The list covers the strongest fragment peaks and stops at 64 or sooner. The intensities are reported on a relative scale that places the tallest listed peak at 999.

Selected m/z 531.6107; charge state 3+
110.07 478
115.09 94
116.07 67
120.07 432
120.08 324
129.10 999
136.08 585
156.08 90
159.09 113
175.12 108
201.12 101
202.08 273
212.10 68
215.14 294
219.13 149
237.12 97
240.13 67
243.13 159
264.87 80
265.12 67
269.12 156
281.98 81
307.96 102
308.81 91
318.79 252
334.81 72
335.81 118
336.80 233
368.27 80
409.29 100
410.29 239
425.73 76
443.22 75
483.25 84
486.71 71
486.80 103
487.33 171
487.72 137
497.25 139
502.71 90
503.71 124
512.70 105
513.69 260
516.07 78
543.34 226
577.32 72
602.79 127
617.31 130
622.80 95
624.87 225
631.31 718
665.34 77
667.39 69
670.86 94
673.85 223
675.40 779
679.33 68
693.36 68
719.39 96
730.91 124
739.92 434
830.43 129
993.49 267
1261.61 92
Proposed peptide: SNIQIHHYPNGIVT (confident, 99%)
Elemental formula: C71H109N21O21
Monoisotopic mass: 1591.8107 Da
Error: -0.3 ppm
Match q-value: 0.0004
From protein: Transforming growth factor-beta-induced protein ig-h3 (TGFBI, Q15582)
Taxon: Homo sapiens
Neutral mass: 1591.810 Da
Order taken from the database: S1-N2, I3-Q4, I5-H6, P9-N10
Ion assignments: y1 at 120.07; y2 at 219.13; b2 at 202.08; b4 at 443.22; b6 at 693.36; b7 at 830.43; b8 at 993.49; b8^2+ at 497.25; b10^2+ at 602.79; b11 at 1261.61; b11^2+ at 631.31; y2-18 at 201.12; b11-17^2+ at 622.80; b12-17^2+ at 679.33; int(PNG) at 269.12; imm H at 110.07; imm Y at 136.08

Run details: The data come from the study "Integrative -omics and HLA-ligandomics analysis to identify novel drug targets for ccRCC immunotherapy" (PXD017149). Species of origin: Homo sapiens. HLA class I (W6/32) and class II (Tü39, L243) peptide complexes immunoaffinity purified from tissue; peptides analysed by reversed-phase nanoLC-MS/MS on LTQ Orbitrap, five technical replicates per sample; Proteome Discoverer search, unspecific cleavage, 5% FDR. Conditions of this sample: material: tumor tissue; clinical group: clear cell renal cell carcinoma; extract: HLA class II peptides (Tü39 and L243 immunoprecipitation). Peptides analyzed as is, no protease digest. Instrument: LTQ Orbitrap, HCD.